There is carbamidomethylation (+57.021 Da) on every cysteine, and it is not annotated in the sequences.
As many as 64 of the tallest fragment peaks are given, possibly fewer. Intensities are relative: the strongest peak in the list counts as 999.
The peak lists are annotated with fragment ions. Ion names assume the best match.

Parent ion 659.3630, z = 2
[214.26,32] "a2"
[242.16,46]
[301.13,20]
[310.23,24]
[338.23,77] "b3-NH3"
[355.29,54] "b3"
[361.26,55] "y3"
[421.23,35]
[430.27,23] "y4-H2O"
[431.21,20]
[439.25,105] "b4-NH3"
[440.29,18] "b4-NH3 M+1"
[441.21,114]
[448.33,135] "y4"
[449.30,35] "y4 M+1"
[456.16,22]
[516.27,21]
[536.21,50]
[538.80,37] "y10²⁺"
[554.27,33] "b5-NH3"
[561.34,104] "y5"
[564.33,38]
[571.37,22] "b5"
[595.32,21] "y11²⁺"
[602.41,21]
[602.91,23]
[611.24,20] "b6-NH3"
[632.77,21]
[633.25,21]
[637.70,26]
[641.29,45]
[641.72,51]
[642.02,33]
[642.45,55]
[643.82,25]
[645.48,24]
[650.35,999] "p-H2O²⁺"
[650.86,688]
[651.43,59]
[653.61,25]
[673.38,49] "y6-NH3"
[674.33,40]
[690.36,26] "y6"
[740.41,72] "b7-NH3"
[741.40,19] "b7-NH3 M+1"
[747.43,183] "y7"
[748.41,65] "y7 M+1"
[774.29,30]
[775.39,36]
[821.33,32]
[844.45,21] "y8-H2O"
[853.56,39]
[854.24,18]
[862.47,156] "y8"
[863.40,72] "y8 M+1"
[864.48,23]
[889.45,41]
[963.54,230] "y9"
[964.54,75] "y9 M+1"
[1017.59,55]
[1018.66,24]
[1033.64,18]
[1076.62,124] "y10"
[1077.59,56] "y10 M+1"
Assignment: QLLTDGEISTLK [very high]
Modifications: none
Theoretical neutral mass: 1316.7187 Da
Error: -5.5 ppm
Intensity explained: 61%
Backbone bonds with an ion: 9 of 11
From protein: Uncharacterized protein (AB1Y20_007844, A0AB34ISZ8)
Protein positions: 171-182
Species: Prymnesium parvum
Order not shown by the fragments: T10-K12

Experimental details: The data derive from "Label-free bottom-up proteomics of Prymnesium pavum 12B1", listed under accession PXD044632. Species of origin: Prymnesium parvum. Sample details: strain: 12B1; material: lyophilized cell pellet; extract: tryptic peptides (urea/SDS lysate). The enzyme used for digestion was trypsin. Mass spectrometer: Orbitrap Fusion. Fragmentation method: CID. The fragment scans are low resolution (about ±0.5 m/z).